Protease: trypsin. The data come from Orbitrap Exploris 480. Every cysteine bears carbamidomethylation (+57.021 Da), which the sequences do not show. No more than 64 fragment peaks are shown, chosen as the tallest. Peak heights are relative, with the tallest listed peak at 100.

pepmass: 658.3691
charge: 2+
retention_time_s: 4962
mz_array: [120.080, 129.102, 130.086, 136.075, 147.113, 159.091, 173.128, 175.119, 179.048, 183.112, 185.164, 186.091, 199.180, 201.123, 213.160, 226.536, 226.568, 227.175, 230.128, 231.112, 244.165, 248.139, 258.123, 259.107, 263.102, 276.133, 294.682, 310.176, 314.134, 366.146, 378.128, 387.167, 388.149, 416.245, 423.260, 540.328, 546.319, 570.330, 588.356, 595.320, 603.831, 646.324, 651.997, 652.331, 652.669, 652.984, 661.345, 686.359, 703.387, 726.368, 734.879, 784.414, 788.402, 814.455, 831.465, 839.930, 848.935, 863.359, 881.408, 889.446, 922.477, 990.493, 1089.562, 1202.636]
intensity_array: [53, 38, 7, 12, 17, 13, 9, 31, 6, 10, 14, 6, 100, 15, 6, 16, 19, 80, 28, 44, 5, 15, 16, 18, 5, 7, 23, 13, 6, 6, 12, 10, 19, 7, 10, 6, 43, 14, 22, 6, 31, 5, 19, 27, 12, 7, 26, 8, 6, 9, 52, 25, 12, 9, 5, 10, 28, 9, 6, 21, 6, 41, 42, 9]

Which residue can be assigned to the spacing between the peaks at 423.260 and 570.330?
For a gap of 147.070, the match is phenylalanine (F), with residue mass 147.068.

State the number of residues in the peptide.
Residue count: 11.

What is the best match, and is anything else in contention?
- ILVTTSMFLYK [0.99]

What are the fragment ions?
120.080  imm(F)
129.102  y1-H2O
130.086  y1-NH3
136.075  imm(Y)
147.113  y1
199.180  a2
227.175  b2
310.176  y2
366.146  SMF internal
423.260  y3
570.330  y4
788.402  y6
889.446  y7
990.493  y8
1089.562  y9
1202.636  y10